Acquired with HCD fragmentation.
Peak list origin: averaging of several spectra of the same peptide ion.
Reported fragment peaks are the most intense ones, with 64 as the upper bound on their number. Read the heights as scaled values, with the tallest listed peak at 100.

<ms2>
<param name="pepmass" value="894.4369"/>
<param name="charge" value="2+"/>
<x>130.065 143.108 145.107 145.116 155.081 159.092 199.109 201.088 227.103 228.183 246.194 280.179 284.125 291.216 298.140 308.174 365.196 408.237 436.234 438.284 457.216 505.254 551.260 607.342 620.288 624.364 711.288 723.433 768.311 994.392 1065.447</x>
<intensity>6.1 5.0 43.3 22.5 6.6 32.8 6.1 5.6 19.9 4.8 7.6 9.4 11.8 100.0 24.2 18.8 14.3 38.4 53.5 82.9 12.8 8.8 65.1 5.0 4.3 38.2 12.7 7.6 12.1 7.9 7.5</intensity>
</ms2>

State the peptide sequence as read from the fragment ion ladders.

The precursor sits at m/z 894.4369 with charge 2+, so the neutral mass is 1786.859 Da.

In the y series, reading runs from the C-terminus and begins at water plus a proton (19.018):
y1 291.216: +272.198 = K(+144.10)
y2 438.284: +147.068 = F
y3 624.364: +186.080 = W
y4 723.433: +99.069 = V
Delta mass, final y ion to intact peptide (MH+): 1064.43 = a stretch of undetermined residues

b series from the N-terminal end, starting value H+ (1.007):
b1 308.174: +307.167 = Y with the terminal +144.10
b2 365.196: +57.022 = G
b3 436.234: +71.038 = A
b4 551.260: +115.026 = tentatively D
b 711.288: +160.028 = possibly C + G (order not shown)
b 768.311: +57.023 = G
b 1065.447: +297.136 = a stretch of undetermined residues

Partial sequence: [iTRAQ4plex]-YGA<gap 115.026><gap 160.028>G<gap 297.136>VWFK[iTRAQ4plex].

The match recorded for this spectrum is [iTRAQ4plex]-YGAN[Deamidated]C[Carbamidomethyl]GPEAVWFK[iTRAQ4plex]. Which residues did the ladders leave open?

115.026 Da is N[Deamidated], whose residues add up to 115.027.
160.028 Da is C[Carbamidomethyl], whose residues add up to 160.031.
297.136 Da is PEA, whose residues add up to 297.132.
Its calculated mass is 1786.859 Da, and the precursor gives 1786.859.

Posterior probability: 99%
Interpreted peaks: 291.216: y1 +K[iTRAQ4plex]; 438.284: y2 +F; 624.364: y3 +W; 723.433: y4 +V; 308.174: b1 +[iTRAQ4plex]-Y; 365.196: b2 +G; 436.234: b3 +A; 551.260: b4 +N[Deamidated]; 711.288: b5 +C[Carbamidomethyl]; 768.311: b6 +G; 1065.447: b9 +PEA; 607.342: y3-NH3; 280.179: a1; 408.237: a3; 155.081: int. GP; 199.109: int. PE-CO; 201.088: int. EA; 227.103: int. PE; 284.125: int. GPE; 298.140: int. PEA; 159.092: imm(W); 145.107: whole tag